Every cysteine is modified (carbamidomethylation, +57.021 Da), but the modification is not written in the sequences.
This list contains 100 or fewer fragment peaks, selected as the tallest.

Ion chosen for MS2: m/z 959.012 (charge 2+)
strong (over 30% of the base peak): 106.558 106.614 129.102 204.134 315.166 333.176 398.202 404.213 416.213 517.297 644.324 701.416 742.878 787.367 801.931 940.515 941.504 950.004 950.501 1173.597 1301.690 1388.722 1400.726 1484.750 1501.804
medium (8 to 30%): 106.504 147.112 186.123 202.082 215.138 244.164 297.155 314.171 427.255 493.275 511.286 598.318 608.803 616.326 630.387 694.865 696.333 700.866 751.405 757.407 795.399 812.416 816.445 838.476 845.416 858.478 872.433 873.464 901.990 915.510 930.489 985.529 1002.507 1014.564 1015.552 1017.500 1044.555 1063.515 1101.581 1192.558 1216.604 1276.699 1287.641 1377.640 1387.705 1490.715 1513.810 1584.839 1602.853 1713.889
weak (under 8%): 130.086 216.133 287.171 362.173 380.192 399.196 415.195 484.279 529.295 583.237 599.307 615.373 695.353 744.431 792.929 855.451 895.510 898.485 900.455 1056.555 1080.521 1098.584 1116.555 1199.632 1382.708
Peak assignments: y1+ +K = 147.11, y2+ +G = 204.13, y3+ +E = 333.18, y4+ +A = 404.21, y5+ +I = 517.30, y6+ +L = 630.39, y7+ +A = 701.42, y8+ +D = 816.45, y9+ +V = 915.51, y10+ +E = 1044.56, y11+ +E = 1173.60, y12+ +K = 1301.69, y13+ +S = 1388.72, y13++ = 694.87, y14+ +L = 1501.80, y14++ = 751.41, y15+ +T = 1602.85, y15++ = 801.93, y16++ +L = 858.48, y17++ +S = 901.99, b2+ +NS = 202.08, b3+ +L = 315.17, b4+ +T = 416.21, b5+ +L = 529.30, b6+ +S = 616.33, b8+ +KE = 873.46, b9+ +E = 1002.51, b10+ +V = 1101.58, b11+ +D = 1216.60, b11++ = 608.80, b12+ +A = 1287.64, b12++ = 644.32, b13+ +L = 1400.73, b13++ = 700.87, b14+ +I = 1513.81, b14++ = 757.41, b15+ +A = 1584.84, b15++ = 792.93, b16+ +E = 1713.89, y1-H2O+ = 129.10, y1-NH3+ = 130.09, y2-H2O+ = 186.12, y9-NH3+ = 898.49, b3-H2O+ = 297.16, b4-H2O+ = 398.20, b5-H2O+ = 511.29, b6-H2O+ = 598.32, b6-NH3+ = 599.31, b8-H2O+ = 855.45, b13-H2O+ = 1382.71, a3+ = 287.17, precursor-H2O++ = 950.00, precursor-NH3++ = 950.50, int(LT) = 215.14, int(SK) = 216.13, int(IAE) = 314.17, int(LIAE) = 427.26
Call: NSLTLSKEEVDALIAEGK
ID confidence: 99%
Competing matches: -
Modified residues: none; Matched intensity: 69%; Bond coverage: 17 of 17; Protein match: Glutamate--tRNA ligase (gltX, A0A139L2X6); Protein positions: 141-158; Precursor neutral mass: 1916.009 Da

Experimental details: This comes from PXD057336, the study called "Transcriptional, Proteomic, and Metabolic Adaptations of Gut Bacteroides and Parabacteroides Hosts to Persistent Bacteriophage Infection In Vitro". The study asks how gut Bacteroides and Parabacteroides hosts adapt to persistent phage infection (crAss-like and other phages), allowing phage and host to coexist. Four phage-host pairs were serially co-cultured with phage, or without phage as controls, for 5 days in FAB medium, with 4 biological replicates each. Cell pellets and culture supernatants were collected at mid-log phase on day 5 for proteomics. Digestion of the proteins employed trypsin. The instrument in this experiment was Orbitrap Exploris 480; ions were fragmented by HCD.